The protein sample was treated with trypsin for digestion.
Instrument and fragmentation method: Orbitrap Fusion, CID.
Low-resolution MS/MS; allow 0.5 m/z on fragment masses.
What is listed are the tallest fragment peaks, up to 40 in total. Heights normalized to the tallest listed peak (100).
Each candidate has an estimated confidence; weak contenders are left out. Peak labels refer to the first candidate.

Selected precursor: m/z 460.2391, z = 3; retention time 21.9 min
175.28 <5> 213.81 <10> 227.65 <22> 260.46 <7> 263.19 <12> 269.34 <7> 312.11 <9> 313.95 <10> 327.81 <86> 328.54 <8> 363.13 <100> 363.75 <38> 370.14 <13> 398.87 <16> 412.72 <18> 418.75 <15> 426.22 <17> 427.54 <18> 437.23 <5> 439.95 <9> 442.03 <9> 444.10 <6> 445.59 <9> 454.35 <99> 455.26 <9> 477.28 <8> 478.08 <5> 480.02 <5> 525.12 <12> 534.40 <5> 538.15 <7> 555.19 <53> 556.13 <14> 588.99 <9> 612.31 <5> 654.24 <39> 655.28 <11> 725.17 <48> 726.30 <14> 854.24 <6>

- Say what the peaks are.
  y1 (175.28) | y2 (312.11) | y3^2 (213.81) | y4 (555.19) | y7 (854.24) | y7^2 (427.54) | b2^2 (227.65) | b3 (525.12) | b3^2 (263.19) | b6^2 (412.72) | b7^2 (477.28) | b8^2 (534.40) | y4-NH3 (538.15) | y7-H2O^2 (418.75) | y5^2 or b4^2 (327.81) | y6^2 or b5^2 (363.13) | y3 or a2 (426.22) | y5 or b4 (654.24) | y6 or b5 (725.17) | y4 iso1 (556.13)

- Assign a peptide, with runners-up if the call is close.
  (tmt)-SHAEAVENHR
Probability correct: 0.99